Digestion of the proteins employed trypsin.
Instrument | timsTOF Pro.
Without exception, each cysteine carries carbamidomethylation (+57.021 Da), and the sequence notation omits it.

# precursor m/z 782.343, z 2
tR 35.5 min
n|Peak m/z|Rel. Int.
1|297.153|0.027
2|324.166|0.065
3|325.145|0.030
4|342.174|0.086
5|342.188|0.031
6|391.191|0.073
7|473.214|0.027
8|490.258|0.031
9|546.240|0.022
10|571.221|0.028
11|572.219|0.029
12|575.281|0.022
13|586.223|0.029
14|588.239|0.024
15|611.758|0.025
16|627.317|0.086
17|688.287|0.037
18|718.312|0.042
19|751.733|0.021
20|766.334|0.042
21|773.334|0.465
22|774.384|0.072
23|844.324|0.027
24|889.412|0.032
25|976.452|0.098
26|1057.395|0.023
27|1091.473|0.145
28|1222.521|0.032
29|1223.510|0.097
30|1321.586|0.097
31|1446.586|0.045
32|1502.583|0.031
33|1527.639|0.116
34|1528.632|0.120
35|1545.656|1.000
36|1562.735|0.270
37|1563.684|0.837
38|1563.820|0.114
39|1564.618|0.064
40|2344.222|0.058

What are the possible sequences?
QNVMDSDFHVSER
Match confidence: secure, 99%

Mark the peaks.
324.166 -> b_3-H2O | 325.145 -> b_3-NH3 | 342.174 -> b_3 | 391.191 -> y_3 | 473.214 -> b_4 | 490.258 -> y_4 | 546.240 -> y_9++ | 571.221 -> b_5-NH3 | 588.239 -> b_5 | 611.758 -> y_10++ | 627.317 -> y_5 | 718.312 -> y_12++ | 773.334 -> precursor-H2O++ | 774.384 -> y_6 | 889.412 -> y_7 | 976.452 -> y_8 | 1057.395 -> b_9-NH3 | 1091.473 -> y_9 | 1222.521 -> y_10 | 1321.586 -> y_11 | 1563.684 -> precursor

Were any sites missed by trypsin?
Zero.